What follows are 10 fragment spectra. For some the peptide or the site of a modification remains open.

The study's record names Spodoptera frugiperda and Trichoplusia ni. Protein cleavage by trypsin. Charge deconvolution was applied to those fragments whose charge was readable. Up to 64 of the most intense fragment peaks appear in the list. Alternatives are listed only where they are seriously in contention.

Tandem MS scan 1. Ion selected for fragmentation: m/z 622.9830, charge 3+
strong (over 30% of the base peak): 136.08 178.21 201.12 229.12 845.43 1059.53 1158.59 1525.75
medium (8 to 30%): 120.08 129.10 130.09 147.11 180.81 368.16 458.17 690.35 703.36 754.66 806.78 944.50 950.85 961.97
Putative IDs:
1) DLIFGYVDVGDRPSWK 0.90
Modifications: none | Theoretical neutral mass: 1865.9312 Da
Peak annotations: 120.08 F immonium | 129.10 y1-H2O | 130.09 y1-NH3 | 136.08 Y immonium | 147.11 y1 | 201.12 a2 | 229.12 b2 | 368.16 internal-FGY | 845.43 y7 | 944.50 y8 | 1059.53 y9 | 1158.59 y10 | 1525.75 y13

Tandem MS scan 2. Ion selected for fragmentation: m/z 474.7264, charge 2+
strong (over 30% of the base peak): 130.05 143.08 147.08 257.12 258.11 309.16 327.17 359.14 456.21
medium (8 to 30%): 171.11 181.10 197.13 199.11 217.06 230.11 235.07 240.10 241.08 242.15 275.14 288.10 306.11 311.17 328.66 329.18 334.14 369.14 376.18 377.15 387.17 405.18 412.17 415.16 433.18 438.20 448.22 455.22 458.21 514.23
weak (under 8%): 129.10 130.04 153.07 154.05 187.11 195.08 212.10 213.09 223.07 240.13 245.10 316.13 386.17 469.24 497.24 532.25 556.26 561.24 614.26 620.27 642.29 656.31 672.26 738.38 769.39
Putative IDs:
1) AAVSM(ox)PTQQ 0.90
Modifications: oxidation on M5 | Theoretical neutral mass: 947.4382 Da
Peak annotations: 130.05 y1-NH3 | 143.08 b2 | 147.08 y1 | 171.11 internal-AV | 181.10 internal-PT-H2O | 187.11 internal-VS | 199.11 internal-PT | 212.10 internal-TQ-H2O | 217.06 internal-SM(ox)-H2O | 230.11 internal-TQ | 235.07 internal-SM(ox) | 242.15 b3 | 245.10 internal-M(ox)P | 257.12 y2-H2O | 258.11 y2-NH3 | 275.14 y2 | 309.16 internal-PTQ-H2O | 311.17 b4-H2O | 316.13 internal-VSM(ox)-H2O | 327.17 internal-PTQ | 329.18 b4 | 334.14 internal-VSM(ox) | 376.18 y3 | 405.18 internal-AVSM(ox) | 455.22 y4-H2O | 456.21 y4-NH3 | 458.21 b5-H2O | 620.27 y5 | 656.31 b7-H2O | 738.38 b8-CH4SO

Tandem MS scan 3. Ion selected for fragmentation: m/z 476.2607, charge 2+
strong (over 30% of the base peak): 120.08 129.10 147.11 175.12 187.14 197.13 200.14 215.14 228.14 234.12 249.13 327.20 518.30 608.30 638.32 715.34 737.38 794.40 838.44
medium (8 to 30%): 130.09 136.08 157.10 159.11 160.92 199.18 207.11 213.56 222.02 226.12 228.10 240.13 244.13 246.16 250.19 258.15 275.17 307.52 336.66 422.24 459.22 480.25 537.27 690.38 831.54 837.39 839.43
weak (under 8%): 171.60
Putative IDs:
1) ITVSEFQK 0.95
Modifications: none | Theoretical neutral mass: 950.5073 Da
Peak annotations: 120.08 F immonium | 129.10 y1-H2O | 130.09 y1-NH3 | 147.11 y1 | 187.14 a2 | 197.13 b2-H2O | 215.14 b2 | 258.15 y2-NH3 | 275.17 y2 | 422.24 y3 | 638.32 y5 | 737.38 y6 | 838.44 y7

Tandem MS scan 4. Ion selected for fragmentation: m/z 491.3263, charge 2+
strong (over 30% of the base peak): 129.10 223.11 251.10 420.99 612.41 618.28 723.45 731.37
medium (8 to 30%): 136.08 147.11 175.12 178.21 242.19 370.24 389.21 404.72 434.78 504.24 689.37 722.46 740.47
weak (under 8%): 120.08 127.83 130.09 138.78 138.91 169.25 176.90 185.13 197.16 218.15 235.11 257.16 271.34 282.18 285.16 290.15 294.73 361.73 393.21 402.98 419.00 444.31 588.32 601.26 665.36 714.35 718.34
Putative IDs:
1) LKQPALLAK 0.95
Modifications: none | Theoretical neutral mass: 980.6383 Da
Peak annotations: 129.10 y1-H2O | 130.09 y1-NH3 | 147.11 y1 | 218.15 y2 | 242.19 b2 | 282.18 internal-PAL | 370.24 b3 | 434.78 y8(2+) | 612.41 y6 | 723.45 y7-NH3 | 740.47 y7

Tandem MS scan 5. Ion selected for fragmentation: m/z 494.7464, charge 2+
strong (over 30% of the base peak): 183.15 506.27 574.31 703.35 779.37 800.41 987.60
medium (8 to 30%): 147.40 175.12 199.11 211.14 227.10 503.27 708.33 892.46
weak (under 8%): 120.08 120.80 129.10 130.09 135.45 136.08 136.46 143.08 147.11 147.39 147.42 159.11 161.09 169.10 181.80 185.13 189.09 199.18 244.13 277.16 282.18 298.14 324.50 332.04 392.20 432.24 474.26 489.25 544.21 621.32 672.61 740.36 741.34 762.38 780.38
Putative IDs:
1) STPEAAWAR 0.90
Modifications: none | Theoretical neutral mass: 987.4774 Da
Peak annotations: 161.09 a2 | 175.12 y1 | 189.09 b2 | 298.14 internal-PEA | 392.20 y7-NH3(2+) | 432.24 y3 | 503.27 y4 | 574.31 y5 | 703.35 y6 | 800.41 y7

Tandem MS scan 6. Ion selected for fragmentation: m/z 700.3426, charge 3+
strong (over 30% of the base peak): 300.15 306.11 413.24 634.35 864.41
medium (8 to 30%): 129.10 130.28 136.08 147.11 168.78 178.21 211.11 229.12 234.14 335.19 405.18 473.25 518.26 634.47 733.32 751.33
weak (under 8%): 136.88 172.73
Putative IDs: unknown

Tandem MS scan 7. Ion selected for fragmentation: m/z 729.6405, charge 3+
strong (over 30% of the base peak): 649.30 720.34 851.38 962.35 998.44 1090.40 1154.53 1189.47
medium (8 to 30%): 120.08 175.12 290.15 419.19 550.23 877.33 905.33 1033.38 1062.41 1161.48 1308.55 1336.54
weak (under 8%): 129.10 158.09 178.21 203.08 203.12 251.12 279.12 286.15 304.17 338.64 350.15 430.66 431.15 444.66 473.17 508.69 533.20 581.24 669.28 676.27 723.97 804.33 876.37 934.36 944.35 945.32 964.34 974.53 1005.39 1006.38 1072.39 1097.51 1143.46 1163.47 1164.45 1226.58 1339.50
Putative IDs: unknown

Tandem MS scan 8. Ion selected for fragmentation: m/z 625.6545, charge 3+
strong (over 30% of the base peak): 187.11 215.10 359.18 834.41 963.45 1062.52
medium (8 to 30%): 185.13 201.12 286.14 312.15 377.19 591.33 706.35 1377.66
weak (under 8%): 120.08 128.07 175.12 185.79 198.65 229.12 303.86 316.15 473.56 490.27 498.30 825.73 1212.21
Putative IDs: no peptide assigned

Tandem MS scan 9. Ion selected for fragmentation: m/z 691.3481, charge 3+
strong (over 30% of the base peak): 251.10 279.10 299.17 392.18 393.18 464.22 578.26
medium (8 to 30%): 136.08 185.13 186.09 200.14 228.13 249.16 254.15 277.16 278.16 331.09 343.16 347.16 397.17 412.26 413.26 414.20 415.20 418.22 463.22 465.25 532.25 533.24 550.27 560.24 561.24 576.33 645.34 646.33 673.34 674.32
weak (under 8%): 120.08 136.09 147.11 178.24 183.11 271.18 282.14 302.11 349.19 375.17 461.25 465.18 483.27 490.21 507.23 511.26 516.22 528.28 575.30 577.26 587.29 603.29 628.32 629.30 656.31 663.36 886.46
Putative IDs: unassigned

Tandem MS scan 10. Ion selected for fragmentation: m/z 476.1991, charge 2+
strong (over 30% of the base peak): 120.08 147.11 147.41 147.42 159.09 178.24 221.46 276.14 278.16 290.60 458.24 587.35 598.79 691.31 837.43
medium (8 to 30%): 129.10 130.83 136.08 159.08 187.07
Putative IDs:
1) DAETC(cam)PMK 0.45
Peak annotations: 129.10 y1-H2O | 147.11 y1 | 159.08 a2 | 187.07 b2 | 278.16 y2